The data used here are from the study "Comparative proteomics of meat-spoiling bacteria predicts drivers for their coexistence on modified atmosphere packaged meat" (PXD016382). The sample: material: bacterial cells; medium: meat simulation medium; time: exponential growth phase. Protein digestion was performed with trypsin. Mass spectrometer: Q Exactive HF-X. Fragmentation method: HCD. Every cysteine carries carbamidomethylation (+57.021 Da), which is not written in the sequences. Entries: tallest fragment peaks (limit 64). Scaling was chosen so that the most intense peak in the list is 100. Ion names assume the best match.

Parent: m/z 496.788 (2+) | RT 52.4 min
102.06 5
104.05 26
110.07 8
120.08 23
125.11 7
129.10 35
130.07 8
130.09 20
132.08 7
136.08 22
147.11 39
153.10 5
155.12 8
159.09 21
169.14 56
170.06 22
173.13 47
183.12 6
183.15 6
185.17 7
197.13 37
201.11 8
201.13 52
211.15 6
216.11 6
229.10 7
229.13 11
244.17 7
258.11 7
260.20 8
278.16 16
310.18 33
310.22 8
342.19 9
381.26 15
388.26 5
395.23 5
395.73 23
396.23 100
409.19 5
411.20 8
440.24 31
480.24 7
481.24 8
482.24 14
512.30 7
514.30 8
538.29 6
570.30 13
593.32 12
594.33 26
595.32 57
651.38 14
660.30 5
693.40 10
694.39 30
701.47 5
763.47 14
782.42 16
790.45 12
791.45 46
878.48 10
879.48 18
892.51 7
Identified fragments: imm(M) = 104.05, y1-H2O = 129.10, y1-NH3 = 130.09, imm(Y) = 136.08, y1 = 147.11, a2 = 183.15, b2 = 211.15, y2 = 310.18, b3 = 342.19, y7^2+ = 440.24, y4 = 538.29, internal-PMILD = 570.30, y5 = 651.38, y6 = 782.42, y7 = 879.48
Sequences that fit:
#1 IPMILDYK | 0.90
Modifications: none | Molecular formula: C47H77N9O12S | Calculated monoisotopic mass: 991.5412 Da | Intensity explained: 26% | Bonds covered: 6 of 7 | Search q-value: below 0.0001 | From protein: Pyruvate:ferredoxin (Flavodoxin) oxidoreductase (nifJ, A0AAW8R9F2) | Location: 1116-1123 | Protein's organism: Carnobacterium divergens | Neutral mass: 991.561 Da | Order not fixed by the main ion series: L5-D6